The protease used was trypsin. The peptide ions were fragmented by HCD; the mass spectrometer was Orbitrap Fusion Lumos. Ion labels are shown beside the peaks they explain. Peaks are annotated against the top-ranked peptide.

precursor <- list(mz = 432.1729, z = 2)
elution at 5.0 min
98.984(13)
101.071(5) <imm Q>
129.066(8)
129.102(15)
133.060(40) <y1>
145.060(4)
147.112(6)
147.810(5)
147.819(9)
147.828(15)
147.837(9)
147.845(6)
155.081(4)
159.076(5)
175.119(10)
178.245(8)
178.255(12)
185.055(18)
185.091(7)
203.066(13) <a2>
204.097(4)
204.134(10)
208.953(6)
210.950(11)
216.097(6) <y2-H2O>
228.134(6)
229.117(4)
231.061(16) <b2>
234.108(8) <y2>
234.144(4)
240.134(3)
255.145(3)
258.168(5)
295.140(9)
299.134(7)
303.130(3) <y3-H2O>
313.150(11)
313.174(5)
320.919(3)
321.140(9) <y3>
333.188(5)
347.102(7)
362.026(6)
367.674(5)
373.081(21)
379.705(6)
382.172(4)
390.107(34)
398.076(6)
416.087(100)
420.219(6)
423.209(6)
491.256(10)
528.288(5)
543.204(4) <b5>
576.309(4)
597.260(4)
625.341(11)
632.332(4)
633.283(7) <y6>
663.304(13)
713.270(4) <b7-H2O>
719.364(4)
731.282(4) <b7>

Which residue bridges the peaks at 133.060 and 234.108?
For a gap of 101.048, the match is threonine (T), with residue mass 101.048.

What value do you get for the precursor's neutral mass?
Subtract 1.00728 from the m/z and multiply the result by 2: 862.331 Da.

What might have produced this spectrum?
{"DDPSQSTN": "95%"}